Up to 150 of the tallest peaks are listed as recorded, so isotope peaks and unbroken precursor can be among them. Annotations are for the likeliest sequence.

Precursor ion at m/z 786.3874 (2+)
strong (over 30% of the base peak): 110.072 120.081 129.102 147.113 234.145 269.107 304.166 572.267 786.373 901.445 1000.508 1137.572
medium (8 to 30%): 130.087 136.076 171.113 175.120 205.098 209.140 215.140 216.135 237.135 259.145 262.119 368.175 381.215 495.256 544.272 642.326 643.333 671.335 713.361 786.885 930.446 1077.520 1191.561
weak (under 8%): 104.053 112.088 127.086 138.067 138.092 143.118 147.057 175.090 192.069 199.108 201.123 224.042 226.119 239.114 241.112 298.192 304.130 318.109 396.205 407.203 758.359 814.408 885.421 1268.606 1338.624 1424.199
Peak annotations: 104.05 (immonium M), 110.07 (immonium H), 120.08 (immonium F), 129.10 (y1-H2O), 130.09 (y1-NH3), 147.11 (y1), 205.10 (b2), 209.14 (int(HV-CO)), 216.14 (y2-H2O), 234.15 (y2), 237.14 (int(HV)), 241.11 (int(MH-CO)), 262.12 (int(FN)), 269.11 (int(MH)), 304.17 (b3), 368.18 (int(VMH)), 381.22 (y3), 495.26 (y4), 544.27 (a5), 572.27 (b5), 642.33 (y5), 671.34 (b6), 713.36 (y6), 758.36 (b7), 814.41 (y7), 901.45 (y8), 930.45 (b9), 1000.51 (y9), 1077.52 (b10), 1137.57 (y10), 1191.56 (b11), 1268.61 (y11), 1338.62 (b12)
Best candidate: FGVMHVSTAFNFSK (near certain, 99%)
Modifications: none; Calculated mass: 1570.7602 Da; Mass error: +0.0 ppm; Share of listed intensity explained: 79%; Bonds covered: 12 of 13; Protein's organism: Bacillus subtilis; Observed mass: 1570.760 Da; Order not fixed by the main ion series: F1-G2

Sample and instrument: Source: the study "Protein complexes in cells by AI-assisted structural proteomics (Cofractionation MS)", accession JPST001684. Sampled organism(s): Bacillus subtilis subsp. subtilis str. 168. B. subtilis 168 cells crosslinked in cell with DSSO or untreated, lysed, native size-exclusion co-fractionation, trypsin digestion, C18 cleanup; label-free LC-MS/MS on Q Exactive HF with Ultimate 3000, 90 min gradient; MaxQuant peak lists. Sample conditions: strain: 168. Digestion was done with trypsin.